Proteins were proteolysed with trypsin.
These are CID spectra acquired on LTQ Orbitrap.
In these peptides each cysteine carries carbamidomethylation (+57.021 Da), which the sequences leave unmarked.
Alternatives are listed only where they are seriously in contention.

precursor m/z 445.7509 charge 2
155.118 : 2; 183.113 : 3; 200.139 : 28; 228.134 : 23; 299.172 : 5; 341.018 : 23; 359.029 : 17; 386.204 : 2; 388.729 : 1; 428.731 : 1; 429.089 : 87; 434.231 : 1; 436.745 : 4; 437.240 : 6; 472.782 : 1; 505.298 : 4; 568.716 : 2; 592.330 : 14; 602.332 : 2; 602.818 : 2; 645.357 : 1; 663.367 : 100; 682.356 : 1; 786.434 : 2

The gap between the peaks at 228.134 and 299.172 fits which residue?
A gap of 71.038 fits alanine (A), residue mass 71.037.

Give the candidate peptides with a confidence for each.
NIASGSITK 0.99

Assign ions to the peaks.
663.367 (y7), 200.139 (a2), 228.134 (b2), 592.330 (y6), 437.240 (parent-NH3^2), 299.172 (b3), 436.745 (parent-H2O^2), 505.298 (y5), 386.204 (b4), 388.729 (y8^2), 645.357 (y7-H2O)

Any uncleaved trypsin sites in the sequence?
No missed cleavages.